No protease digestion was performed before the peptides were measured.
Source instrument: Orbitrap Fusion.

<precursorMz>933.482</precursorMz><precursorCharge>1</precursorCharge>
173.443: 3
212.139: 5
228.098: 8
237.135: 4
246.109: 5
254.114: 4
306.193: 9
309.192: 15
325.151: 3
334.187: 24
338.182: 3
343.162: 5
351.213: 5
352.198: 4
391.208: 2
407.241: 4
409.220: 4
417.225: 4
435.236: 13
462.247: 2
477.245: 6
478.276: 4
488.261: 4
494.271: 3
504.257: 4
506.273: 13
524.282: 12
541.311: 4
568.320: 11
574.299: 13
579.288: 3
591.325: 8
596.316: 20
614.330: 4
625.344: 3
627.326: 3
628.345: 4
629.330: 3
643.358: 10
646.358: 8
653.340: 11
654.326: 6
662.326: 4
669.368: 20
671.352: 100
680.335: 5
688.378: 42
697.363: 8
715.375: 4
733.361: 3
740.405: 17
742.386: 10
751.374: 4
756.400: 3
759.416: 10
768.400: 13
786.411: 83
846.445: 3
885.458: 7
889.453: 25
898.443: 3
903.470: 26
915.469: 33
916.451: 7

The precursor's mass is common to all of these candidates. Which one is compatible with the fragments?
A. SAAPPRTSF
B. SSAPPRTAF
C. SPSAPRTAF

B fits best. Totals of matched b and y ions: 2 for A, 10 for B and 7 for C.

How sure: confident, 99%
Fragment matches: y6-NH3+ = 671.352; y6+ = 688.378; prec-H2O+ = 915.469; a7+ = 669.368; b6+ = 596.316; a8+ = 740.405; y5-NH3+ = 574.299; b8+ = 768.400; a6+ = 568.320; y7+ = 759.416; y7-NH3+ = 742.386; y5+ = 591.325; b7+ = 697.363; prec-NH3+ = 916.451; y4-NH3+ = 477.245; b4+ = 343.162; b3+ = 246.109; b7-NH3+ = 680.335; int(PPR) = 351.213; b8-NH3+ = 751.374; b6-NH3+ = 579.288; y4+ = 494.271; b4-H2O+ = 325.151; y8+ = 846.445